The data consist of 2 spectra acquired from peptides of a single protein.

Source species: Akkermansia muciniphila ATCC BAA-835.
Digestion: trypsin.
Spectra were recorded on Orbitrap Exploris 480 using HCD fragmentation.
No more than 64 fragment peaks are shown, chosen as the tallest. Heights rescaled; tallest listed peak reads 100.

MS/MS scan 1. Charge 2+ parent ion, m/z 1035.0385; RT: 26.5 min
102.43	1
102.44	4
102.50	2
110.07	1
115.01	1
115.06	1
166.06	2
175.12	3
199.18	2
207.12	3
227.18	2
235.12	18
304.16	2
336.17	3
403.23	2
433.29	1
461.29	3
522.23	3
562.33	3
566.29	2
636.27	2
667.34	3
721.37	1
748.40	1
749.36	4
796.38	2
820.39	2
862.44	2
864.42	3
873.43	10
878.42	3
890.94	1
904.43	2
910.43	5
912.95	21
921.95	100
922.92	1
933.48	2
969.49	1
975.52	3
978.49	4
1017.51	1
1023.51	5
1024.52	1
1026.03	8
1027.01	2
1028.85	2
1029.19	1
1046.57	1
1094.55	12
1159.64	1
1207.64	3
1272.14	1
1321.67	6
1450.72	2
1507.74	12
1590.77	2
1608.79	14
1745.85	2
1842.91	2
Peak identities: y1 +R = 175.12 | y2 +E = 304.16 | y3 +V = 403.23 | y4 +Y = 566.29 | y5 +T = 667.34 | y6 +E = 796.38 | y7 +N = 910.43 | y8 +L = 1023.51 | y9 +A = 1094.55 | y10 +I = 1207.64 | y11 +N = 1321.67 | y12 +E = 1450.72 | y13 +G = 1507.74 | y14 +T = 1608.79 | y15 +H = 1745.85 | y15(2+) = 873.43 | y16 +P = 1842.91 | y16(2+) = 921.95 | y17(2+) +L = 978.49 | b2 +LL = 227.18 | b4 +PH = 461.29 | b5 +T = 562.33 | b7 +GE = 748.40 | b8 +N = 862.44 | b9 +I = 975.52 | b10 +A = 1046.57 | b11 +L = 1159.64 | y14-18 = 1590.77 | y15-18(2+) = 864.42 | y16-18(2+) = 912.95 | y17-18(2+) = 969.49 | a2 = 199.18 | a4 = 433.29 | precursor-18(2+) = 1026.03 | internal-PH-28 = 207.12 | internal-PH = 235.12 | internal-PHT = 336.17 | internal-PHTGE = 522.23 | internal-PHTGEN = 636.27 | immonium H = 110.07
Leading candidate: LLPHTGENIALNETYVER - 99%

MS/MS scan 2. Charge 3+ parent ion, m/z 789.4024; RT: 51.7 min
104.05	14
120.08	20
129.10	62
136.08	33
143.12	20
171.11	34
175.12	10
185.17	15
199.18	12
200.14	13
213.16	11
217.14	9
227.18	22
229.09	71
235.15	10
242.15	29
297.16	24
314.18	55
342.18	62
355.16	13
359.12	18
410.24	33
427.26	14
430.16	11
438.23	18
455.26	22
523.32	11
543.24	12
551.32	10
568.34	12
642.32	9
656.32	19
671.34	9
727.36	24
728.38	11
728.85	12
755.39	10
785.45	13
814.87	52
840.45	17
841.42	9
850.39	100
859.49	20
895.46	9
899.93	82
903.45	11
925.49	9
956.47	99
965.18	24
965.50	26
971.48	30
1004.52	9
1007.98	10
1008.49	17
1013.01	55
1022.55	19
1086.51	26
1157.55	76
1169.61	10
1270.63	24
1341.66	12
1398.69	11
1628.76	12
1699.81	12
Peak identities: y5 = 656.32 | y6 +A = 727.36 | y7 +L = 840.45 | y8 +M = 971.48 | y9 +D = 1086.51 | y10 +A = 1157.55 | y11 +I = 1270.63 | y12 +A = 1341.66 | y12(2+) = 671.34 | y13(2+) +D = 728.85 | y15 +GD = 1628.76 | y15(2+) = 814.87 | y16(2+) +A = 850.39 | y17(2+) +V = 899.93 | y18(2+) +L = 956.47 | y19(2+) +I = 1013.01 | b3 +GGN = 229.09 | b4 +I = 342.18 | b5 +I = 455.26 | b6 +L = 568.34 | y1-18 = 129.10 | b5-17 = 438.23 | b6-17 = 551.32 | b11-17 = 1008.49 | a4 = 314.18 | a5 = 427.26 | internal-LV-28 = 185.17 | internal-II-28 = 199.18 | internal-LV = 213.16 | internal-II = 227.18 | internal-AGDD = 359.12 | immonium M = 104.05 | immonium Y = 136.08
Leading candidate: GGNIILVAGDDAIADMLASRYCK - 99%
Probable second peptide in the scan: VAALMEVLKLAPQEYVDNFYGDVKAEIK (4+), giving b2 = 171.11 | b3 = 242.15 | y8 = 859.49 | y9 = 1022.55 | y12 = 1398.69

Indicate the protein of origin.
ROK family protein (Amuc_0590, B2UPF0).

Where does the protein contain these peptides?
LLPHTGENIALNETYVER (56-73), GGNIILVAGDDAIADMLASRYCK (83-105).

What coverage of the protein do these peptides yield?
Of the 460 residues in the protein, the peptides cover 41, or 9%.